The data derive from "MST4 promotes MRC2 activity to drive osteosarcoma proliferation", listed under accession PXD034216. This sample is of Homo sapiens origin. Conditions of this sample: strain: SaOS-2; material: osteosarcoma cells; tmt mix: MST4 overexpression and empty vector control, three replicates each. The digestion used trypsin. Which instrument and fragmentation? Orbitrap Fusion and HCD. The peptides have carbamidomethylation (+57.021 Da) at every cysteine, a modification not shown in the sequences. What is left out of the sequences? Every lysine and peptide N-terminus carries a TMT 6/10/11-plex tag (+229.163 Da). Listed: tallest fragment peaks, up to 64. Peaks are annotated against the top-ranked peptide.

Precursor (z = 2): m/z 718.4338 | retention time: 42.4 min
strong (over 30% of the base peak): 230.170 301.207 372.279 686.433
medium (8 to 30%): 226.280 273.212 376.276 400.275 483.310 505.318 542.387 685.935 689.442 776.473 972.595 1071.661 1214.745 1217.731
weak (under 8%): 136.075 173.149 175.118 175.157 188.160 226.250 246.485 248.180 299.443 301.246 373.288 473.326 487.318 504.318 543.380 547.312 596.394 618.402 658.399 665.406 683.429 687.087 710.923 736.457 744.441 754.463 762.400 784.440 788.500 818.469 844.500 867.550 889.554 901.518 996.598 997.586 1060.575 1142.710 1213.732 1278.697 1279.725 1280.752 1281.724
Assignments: {"parent-64(2+)": 686.433, "cleaved tag": 230.170, "b1": 301.207, "a2": 372.279, "y1": 376.276, "b2": 400.275, "y5": 776.473, "a1": 273.212, "y2": 505.318, "y7-64": 972.595, "b3-64": 483.310, "y8-64": 1071.661, "y4": 689.442, "y6": 889.554, "b3": 547.312, "b5-64": 683.429, "b7-64": 867.550, "b4-64": 596.394, "b6-64": 754.463, "y3": 618.402, "b8-64": 996.598, "b6": 818.469}
ID: AVM(+15.99)ISAIEK
Est. probability: 99%
Mods: oxidation on M3
Cleavages seen: 8 of 8
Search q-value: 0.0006
Protein: Splicing factor 3B subunit 3 (SF3B3, Q15393)
Residues: 129-137
Precursor neutral mass: 1434.853 Da
Order not shown by the fragments: none